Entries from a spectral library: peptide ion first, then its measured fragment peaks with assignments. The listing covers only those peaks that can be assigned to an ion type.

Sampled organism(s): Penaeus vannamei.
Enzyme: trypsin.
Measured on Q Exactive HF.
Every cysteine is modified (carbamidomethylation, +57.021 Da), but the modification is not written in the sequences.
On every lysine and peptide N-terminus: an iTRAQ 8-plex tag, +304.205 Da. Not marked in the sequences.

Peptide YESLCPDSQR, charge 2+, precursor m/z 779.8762
112.087 (104) imm. R-17
136.076 (99) imm. Y
158.093 (84) y1-17
175.119 (723) y1
390.208 (999) y3
440.274 (183) a1
468.270 (462) b1
569.321 (107) a2
585.260 (204) y5-17
597.318 (253) b2
602.290 (254) y5
666.336 (88) b3-18
684.355 (104) b3
762.318 (92) y6
797.440 (80) b4
957.472 (92) b5
962.435 (286) y8
1091.491 (241) y9
1169.551 (82) b7
1256.561 (144) b8
Confidence: 0.99

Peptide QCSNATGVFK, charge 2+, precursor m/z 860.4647
305.209 (541) tag ion
405.273 (160) a1
433.269 (972) b1
451.315 (999) y1
565.302 (125) a2
593.298 (223) b2
598.384 (396) y2
680.327 (182) b3
754.472 (198) y4
794.375 (381) b4
837.420 (130) a5
855.526 (145) y5
865.413 (242) b5
966.453 (171) b6
1023.479 (374) b7
1094.554 (172) a8
1122.557 (338) b8
1269.615 (166) b9
1287.646 (226) y9
Confidence: 0.99

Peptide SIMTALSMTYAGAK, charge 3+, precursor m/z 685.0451
104.053 (272) imm. M
136.076 (847) imm. Y
392.241 (128) b1
451.315 (622) y1
505.331 (170) b2
522.354 (232) y2
579.375 (999) y3
636.367 (248) b3
650.413 (542) y4
719.406 (182) b4-18
737.415 (202) b4
790.444 (130) b5-18
808.452 (638) b5
813.482 (197) y5
914.528 (139) y6
921.537 (427) b6
990.559 (320) b7-18
1008.574 (194) b7
1222.655 (213) b9-18
Confidence: 0.99

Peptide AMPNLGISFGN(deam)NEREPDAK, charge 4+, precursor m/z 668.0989
376.247 (527) b1
451.315 (327) y1
507.289 (999) b2
522.355 (294) y2
574.813 (143) y7^2
631.836 (480) y8^2
689.350 (193) y9^2
717.861 (740) y10^2
791.394 (288) y11^2
834.911 (630) y12^2
888.490 (692) b6
919.965 (175) y14^2
Confidence: 0.90
Alternative assignments: AMPNLGISFGNN(deam)EREPDAK (prob. 0.10)